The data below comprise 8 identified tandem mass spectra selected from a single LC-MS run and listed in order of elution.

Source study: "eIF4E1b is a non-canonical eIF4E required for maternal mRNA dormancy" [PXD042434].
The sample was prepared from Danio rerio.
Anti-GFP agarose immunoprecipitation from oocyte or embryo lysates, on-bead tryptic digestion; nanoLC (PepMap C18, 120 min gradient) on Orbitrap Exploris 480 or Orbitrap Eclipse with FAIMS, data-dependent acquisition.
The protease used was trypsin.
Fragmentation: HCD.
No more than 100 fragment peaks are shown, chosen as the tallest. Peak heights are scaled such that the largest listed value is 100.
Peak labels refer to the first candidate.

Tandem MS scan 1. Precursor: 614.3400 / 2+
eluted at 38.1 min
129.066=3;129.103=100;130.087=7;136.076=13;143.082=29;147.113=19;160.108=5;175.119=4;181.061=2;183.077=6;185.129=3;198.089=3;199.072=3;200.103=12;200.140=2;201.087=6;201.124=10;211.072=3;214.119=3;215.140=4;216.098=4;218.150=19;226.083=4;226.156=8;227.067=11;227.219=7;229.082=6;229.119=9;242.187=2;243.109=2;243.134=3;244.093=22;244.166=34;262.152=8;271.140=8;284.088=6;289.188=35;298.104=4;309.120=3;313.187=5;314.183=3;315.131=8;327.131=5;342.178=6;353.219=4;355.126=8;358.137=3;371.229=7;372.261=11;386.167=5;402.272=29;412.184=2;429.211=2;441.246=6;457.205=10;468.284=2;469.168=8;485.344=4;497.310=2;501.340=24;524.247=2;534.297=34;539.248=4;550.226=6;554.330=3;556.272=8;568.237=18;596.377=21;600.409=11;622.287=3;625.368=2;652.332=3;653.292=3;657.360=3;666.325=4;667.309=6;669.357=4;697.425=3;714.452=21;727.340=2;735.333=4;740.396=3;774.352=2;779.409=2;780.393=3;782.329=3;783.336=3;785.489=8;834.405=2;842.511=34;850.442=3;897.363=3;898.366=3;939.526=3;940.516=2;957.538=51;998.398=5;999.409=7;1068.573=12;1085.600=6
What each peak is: 147.113 = y1+ +K; 218.150 = y2+ +A; 289.188 = y3+ +A; 402.272 = y4+ +I; 501.340 = y5+ +V; 600.409 = y6+ +V; 714.452 = y7+ +N; 785.489 = y8+ +A; 842.511 = y9+ +G; 957.538 = y10+ +D; 1085.600 = y11+ +Q; 143.082 = b2+ +AA; 271.140 = b3+ +Q; 386.167 = b4+ +D; 727.340 = b8+; 129.103 = y1-H2O+; 130.087 = y1-NH3+; 200.140 = y2-H2O+; 201.124 = y2-NH3+; 697.425 = y7-NH3+; 939.526 = y10-H2O+; 940.516 = y10-NH3+; 1068.573 = y11-NH3+; 534.297 = y11-H2O++; 129.066 = GA internal; 185.129 = IA internal; 200.103 = AQ internal; 214.119 = NV internal; 216.098 = QD-CO internal; 243.109 = GAN internal; 244.093 = QD internal; 313.187 = NVV internal; 315.131 = AQD internal; 342.178 = GANV internal; 358.137 = DGAN internal
Top candidate: AAQDGANVVIAAK
P(correct): 0.99

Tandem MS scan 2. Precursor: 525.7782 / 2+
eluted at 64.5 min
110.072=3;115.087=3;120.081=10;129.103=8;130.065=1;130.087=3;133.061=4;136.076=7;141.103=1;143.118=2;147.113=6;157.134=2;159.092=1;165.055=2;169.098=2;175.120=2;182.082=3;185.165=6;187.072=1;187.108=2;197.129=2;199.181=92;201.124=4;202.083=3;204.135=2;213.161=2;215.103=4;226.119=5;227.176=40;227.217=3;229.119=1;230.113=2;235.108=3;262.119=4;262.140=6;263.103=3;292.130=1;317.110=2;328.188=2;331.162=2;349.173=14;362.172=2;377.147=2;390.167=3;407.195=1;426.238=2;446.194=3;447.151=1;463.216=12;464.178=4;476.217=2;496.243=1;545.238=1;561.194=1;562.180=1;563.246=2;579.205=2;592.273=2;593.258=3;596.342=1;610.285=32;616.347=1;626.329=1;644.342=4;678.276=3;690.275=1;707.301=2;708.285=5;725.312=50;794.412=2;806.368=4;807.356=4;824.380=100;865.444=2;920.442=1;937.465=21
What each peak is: 147.113 = y1+ +K; 262.140 = y2+ +D; 349.173 = y3+ +S; 463.216 = y4+ +N; 610.285 = y5+ +F; 725.312 = y6+ +D; 824.380 = y7+ +V; 937.465 = y8+ +L; 227.176 = b2+ +LL; 129.103 = y1-H2O+; 130.087 = y1-NH3+; 331.162 = y3-H2O+; 446.194 = y4-NH3+; 592.273 = y5-H2O+; 593.258 = y5-NH3+; 707.301 = y6-H2O+; 708.285 = y6-NH3+; 806.368 = y7-H2O+; 807.356 = y7-NH3+; 920.442 = y8-NH3+; 199.181 = a2+; 185.165 = LV-CO internal; 187.108 = VD-CO internal; 202.083 = NS internal; 213.161 = LV internal; 215.103 = VD internal; 235.108 = DF-CO internal; 262.119 = FN internal; 263.103 = DF internal; 317.110 = NSD internal; 328.188 = LVD internal; 362.172 = VDF internal; 377.147 = DFN internal; 464.178 = DFNS internal; 476.217 = VDFN internal; 120.081 = imm. F
Top candidate: LLVDFNSDK
P(correct): 0.99

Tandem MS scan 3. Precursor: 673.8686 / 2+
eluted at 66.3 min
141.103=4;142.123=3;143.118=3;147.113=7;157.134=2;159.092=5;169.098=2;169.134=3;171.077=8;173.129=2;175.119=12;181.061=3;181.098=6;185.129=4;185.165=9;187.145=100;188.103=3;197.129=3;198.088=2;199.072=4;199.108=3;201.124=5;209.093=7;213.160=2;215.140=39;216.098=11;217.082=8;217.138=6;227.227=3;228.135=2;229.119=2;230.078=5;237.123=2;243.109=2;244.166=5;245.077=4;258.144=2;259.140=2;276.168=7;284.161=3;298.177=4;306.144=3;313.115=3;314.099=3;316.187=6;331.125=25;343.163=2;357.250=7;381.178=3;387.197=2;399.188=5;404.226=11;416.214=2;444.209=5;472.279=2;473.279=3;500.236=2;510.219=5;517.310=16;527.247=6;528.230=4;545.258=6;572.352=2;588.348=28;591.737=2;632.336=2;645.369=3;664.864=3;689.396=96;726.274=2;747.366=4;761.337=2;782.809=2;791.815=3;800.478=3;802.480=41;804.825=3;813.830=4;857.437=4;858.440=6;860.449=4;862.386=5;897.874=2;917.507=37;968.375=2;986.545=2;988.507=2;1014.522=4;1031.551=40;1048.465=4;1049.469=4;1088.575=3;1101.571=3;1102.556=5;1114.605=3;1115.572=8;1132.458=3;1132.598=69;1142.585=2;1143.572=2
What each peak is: 175.119 = y1+ +R; 276.168 = y2+ +T; 404.226 = y3+ +Q; 517.310 = y4+ +L; 588.348 = y5+ +A; 689.396 = y6+ +T; 802.480 = y7+ +I; 917.507 = y8+ +D; 1031.551 = y9+ +N; 1132.598 = y10+ +T; 215.140 = b2+ +TL; 316.187 = b3+ +T; 545.258 = b5+ +ND; 259.140 = y2-NH3+; 387.197 = y3-NH3+; 1014.522 = y9-NH3+; 1115.572 = y10-NH3+; 197.129 = b2-H2O+; 298.177 = b3-H2O+; 527.247 = b5-H2O+; 528.230 = b5-NH3+; 187.145 = a2+; 664.864 = parent-H2O++; 157.134 = AL-CO internal; 185.129 = AL internal; 188.103 = TN-CO internal; 198.088 = TN-H2O internal; 201.124 = DI-CO internal; 216.098 = TN internal; 229.119 = DI internal; 230.078 = ND internal; 313.115 = TND-H2O internal; 331.125 = TND internal; 343.163 = NDI internal; 444.209 = LTND internal
Top candidate: TLTNDITALQTR
P(correct): 0.99

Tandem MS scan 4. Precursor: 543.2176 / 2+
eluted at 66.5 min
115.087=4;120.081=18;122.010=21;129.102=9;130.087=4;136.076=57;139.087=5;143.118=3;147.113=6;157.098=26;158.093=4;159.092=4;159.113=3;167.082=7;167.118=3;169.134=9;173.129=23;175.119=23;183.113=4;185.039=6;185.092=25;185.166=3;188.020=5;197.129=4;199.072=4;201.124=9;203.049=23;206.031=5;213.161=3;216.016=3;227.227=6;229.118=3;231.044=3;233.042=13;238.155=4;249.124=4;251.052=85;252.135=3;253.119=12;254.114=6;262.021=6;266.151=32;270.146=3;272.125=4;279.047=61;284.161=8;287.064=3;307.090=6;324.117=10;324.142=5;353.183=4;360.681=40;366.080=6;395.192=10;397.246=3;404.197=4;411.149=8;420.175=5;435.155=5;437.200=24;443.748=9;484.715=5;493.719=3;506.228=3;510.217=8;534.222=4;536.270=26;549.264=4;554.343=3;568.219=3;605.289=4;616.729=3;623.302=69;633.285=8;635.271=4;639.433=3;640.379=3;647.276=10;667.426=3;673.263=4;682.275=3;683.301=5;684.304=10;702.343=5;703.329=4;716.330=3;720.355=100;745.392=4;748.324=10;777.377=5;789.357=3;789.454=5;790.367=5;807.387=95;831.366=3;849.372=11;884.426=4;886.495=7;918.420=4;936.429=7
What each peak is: 175.119 = y1+ +R; 324.117 = y2+ +C[+45.9877]; 437.200 = y3+ +L; 536.270 = y4+ +V; 623.302 = y5+ +S; 720.355 = y6+ +P; 360.681 = y6++; 807.387 = y7+ +S; 404.197 = y7++; 936.429 = y8+ +E; 279.047 = b2+ +C[+45.9877]E; 366.080 = b3+ +S; 158.093 = y1-NH3+; 307.090 = y2-NH3+; 420.175 = y3-NH3+; 605.289 = y5-H2O+; 702.343 = y6-H2O+; 703.329 = y6-NH3+; 790.367 = y7-NH3+; 395.192 = y7-H2O++; 918.420 = y8-H2O+; 122.010 = a1+; 251.052 = a2+; 157.098 = SP-CO internal; 167.082 = SP-H2O internal; 185.092 = SP internal; 185.166 = VL-CO internal; 213.161 = VL internal; 254.114 = SPS-H2O internal; 266.151 = PSV-H2O internal; 272.125 = SPS internal; 284.161 = PSV internal; 397.246 = PSVL internal
Top candidate: C[+45.9877]ESPSVLC[+45.9877]R
P(correct): 0.90

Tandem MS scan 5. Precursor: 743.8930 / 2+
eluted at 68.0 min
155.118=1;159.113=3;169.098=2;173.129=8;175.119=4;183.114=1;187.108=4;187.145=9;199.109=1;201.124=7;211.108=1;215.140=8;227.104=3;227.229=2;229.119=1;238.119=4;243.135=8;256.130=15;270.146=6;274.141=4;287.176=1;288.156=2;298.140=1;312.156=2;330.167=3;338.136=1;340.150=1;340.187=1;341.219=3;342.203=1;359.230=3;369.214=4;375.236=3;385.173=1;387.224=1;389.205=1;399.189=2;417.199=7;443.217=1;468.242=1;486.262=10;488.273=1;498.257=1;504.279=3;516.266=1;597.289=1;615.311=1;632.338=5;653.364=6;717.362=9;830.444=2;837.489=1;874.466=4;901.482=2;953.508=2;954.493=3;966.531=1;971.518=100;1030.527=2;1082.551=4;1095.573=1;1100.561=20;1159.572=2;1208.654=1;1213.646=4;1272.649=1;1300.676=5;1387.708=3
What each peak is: 175.119 = y1+ +R; 375.236 = y3+ +SI; 504.279 = y4+ +E; 632.338 = y5+ +Q; 874.466 = y7+ +EL; 971.518 = y8+ +P; 486.262 = y8++; 1100.561 = y9+ +E; 1213.646 = y10+ +L; 1300.676 = y11+ +S; 1387.708 = y12+ +S; 187.108 = b2+ +VS; 274.141 = b3+ +S; 387.224 = b4+ +L; 516.266 = b5+ +E; 615.311 = y5-NH3+; 953.508 = y8-H2O+; 954.493 = y8-NH3+; 1082.551 = y9-H2O+; 169.098 = b2-H2O+; 256.130 = b3-H2O+; 369.214 = b4-H2O+; 498.257 = b5-H2O+; 159.113 = a2+; 359.230 = a4+; 488.273 = a5+; 173.129 = SL-CO internal; 183.114 = SL-H2O internal; 199.109 = EP-CO internal; 201.124 = SL internal; 215.140 = LE-CO internal; 227.104 = EP internal; 243.135 = LE internal; 270.146 = SSL-H2O internal; 288.156 = SSL internal; 312.156 = SLE-H2O internal; 330.167 = SLE internal; 340.187 = LEP internal; 417.199 = SSLE internal; 597.289 = PELQE internal
Top candidate: VSSLEPELQESIR
P(correct): 0.99

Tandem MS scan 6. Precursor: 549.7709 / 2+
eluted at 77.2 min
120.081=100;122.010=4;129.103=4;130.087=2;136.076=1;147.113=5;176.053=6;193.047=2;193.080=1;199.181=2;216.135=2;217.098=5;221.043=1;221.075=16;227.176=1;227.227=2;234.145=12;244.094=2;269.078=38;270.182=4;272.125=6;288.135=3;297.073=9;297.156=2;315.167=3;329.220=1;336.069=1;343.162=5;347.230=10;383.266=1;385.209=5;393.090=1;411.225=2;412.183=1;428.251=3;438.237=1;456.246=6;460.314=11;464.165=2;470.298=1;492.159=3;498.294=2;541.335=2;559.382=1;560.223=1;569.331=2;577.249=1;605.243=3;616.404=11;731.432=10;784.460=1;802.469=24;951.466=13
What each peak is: 147.113 = y1+ +K; 234.145 = y2+ +S; 347.230 = y3+ +L; 460.314 = y4+ +L; 559.382 = y5+ +V; 616.404 = y6+ +G; 731.432 = y7+ +D; 802.469 = y8+ +A; 951.466 = y9+ +C[+45.9877]; 297.073 = b2+ +FC[+45.9877]; 129.103 = y1-H2O+; 130.087 = y1-NH3+; 216.135 = y2-H2O+; 329.220 = y3-H2O+; 784.460 = y8-H2O+; 269.078 = a2+; 193.047 = C[+45.9877]A-CO internal; 199.181 = LL-CO internal; 221.043 = C[+45.9877]A internal; 227.176 = LL internal; 244.094 = ADG internal; 270.182 = GVL internal; 272.125 = DGV internal; 336.069 = C[+45.9877]AD internal; 343.162 = ADGV internal; 383.266 = GVLL internal; 385.209 = DGVL internal; 393.090 = C[+45.9877]ADG internal; 120.081 = imm. F
Top candidate: FC[+45.9877]ADGVLLSK
P(correct): 0.90

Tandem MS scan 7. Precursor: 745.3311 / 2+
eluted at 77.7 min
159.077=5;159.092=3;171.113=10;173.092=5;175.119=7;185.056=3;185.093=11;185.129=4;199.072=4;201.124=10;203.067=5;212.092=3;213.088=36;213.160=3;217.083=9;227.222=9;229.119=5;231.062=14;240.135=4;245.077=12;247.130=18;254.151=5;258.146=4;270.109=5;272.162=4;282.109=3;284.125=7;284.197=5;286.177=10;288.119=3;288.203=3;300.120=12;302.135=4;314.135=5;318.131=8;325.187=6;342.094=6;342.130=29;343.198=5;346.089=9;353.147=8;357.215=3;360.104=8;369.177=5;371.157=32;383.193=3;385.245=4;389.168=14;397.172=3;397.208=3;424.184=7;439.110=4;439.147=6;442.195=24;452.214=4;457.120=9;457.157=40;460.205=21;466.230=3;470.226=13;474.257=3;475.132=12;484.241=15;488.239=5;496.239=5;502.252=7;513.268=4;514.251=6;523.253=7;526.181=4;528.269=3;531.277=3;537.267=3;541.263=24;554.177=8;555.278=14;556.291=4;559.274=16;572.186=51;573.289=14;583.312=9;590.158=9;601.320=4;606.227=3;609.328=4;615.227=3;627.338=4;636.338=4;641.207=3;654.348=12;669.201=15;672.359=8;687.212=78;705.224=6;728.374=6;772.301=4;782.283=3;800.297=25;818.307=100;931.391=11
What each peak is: 247.130 = y2+ +DL; 606.227 = y5+ +EDD; 818.307 = y7+ +PD; 931.391 = y8+ +L; 171.113 = b2+ +VA; 258.146 = b3+ +S; 488.239 = b5+ +ET; 559.274 = b6+ +A; 672.359 = b7+ +L; 229.119 = y2-H2O+; 800.297 = y7-H2O+; 240.135 = b3-H2O+; 369.177 = b4-H2O+; 470.226 = b5-H2O+; 541.263 = b6-H2O+; 654.348 = b7-H2O+; 531.277 = a6+; 270.109 = ASE-H2O internal; 284.125 = ETA-H2O internal; 286.177 = TAL internal; 288.119 = ASE internal; 300.120 = SET-H2O internal; 302.135 = ETA internal; 318.131 = SET internal; 342.094 = DED-H2O internal; 342.130 = PDE internal; 346.089 = DDD internal; 360.104 = DED internal; 389.168 = ASET internal; 397.208 = ALPD internal; 457.157 = PDED internal; 475.132 = DEDD internal; 572.186 = PDEDD internal; 687.212 = PDEDDD internal
Top candidate: VASETALPDEDDDL
P(correct): 0.99

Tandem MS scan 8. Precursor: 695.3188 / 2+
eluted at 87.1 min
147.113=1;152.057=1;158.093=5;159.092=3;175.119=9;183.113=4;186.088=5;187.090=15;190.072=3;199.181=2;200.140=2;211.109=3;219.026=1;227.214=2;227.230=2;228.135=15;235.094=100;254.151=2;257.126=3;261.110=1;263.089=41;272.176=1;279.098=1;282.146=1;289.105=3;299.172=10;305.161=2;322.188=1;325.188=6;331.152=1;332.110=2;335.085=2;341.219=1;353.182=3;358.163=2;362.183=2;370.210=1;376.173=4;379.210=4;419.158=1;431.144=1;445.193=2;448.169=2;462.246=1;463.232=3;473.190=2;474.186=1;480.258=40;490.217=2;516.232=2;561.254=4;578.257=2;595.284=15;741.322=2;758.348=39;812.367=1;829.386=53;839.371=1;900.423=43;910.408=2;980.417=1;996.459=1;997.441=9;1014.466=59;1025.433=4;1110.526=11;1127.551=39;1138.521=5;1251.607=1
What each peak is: 175.119 = y1+ +R; 322.188 = y2+ +F; 379.210 = y3+ +G; 480.258 = y4+ +T; 595.284 = y5+ +D; 758.348 = y6+ +Y; 829.386 = y7+ +A; 900.423 = y8+ +A; 1014.466 = y9+ +N; 1127.551 = y10+ +L; 263.089 = b2+ +C[+45.9877]I; 376.173 = b3+ +L; 490.217 = b4+ +N; 561.254 = b5+ +A; 158.093 = y1-NH3+; 305.161 = y2-NH3+; 362.183 = y3-NH3+; 462.246 = y4-H2O+; 463.232 = y4-NH3+; 578.257 = y5-NH3+; 741.322 = y6-NH3+; 812.367 = y7-NH3+; 996.459 = y9-H2O+; 997.441 = y9-NH3+; 1110.526 = y10-NH3+; 358.163 = b3-H2O+; 473.190 = b4-NH3+; 235.094 = a2+; 186.088 = NA internal; 200.140 = LN-CO internal; 228.135 = LN internal; 257.126 = NAA internal; 279.098 = YD internal; 299.172 = LNA internal; 341.219 = ILN internal; 370.210 = LNAA internal
Top candidate: C[+45.9877]ILNAAYDTGFR
P(correct): 0.90